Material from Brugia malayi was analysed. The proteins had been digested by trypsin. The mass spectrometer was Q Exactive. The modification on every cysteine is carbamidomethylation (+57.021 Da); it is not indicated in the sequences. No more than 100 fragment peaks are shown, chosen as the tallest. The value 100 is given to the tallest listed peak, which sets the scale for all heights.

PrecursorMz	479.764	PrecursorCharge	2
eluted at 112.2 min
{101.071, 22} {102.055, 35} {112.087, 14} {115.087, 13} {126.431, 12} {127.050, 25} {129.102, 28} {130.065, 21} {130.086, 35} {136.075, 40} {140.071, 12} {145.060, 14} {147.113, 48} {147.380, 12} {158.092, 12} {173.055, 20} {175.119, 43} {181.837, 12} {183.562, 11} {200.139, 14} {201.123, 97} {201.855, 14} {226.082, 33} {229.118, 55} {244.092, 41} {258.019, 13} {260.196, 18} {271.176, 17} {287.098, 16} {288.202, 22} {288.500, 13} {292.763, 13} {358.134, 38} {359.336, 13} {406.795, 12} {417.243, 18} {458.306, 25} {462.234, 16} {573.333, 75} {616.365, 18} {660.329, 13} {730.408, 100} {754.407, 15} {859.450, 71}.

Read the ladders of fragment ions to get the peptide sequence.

Neutral precursor mass: 957.513 Da, from m/z 479.764 at charge 2+.

The y series goes from the C-terminus, and its starting value is water plus a proton (19.018):
y1 147.113: +128.095 = K
y2 260.196: +113.083 = L/I
y ion 616.365: +356.169 = a gap (residues unknown)
y ion 730.408: +114.043 = N
y ion 859.450: +129.042 = E
Final y -> MH+: 99.07 = V

So far the sequence reads VEN[gap 356.169]LK, with masses in place of the unread parts. I and L are not distinguished.

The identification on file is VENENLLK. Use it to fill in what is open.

Gap 356.169 -> ENL (356.170)
Peptide mass: 957.513 Da (calculated).

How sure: confident, 98%
Identified fragments:
730.408: y6
201.123: a2
859.450: y7
229.118: b2
147.113: y1
358.134: internal NEN
102.055: imm E
130.086: y1-NH3
129.102: y1-H2O
260.196: y2
616.365: y5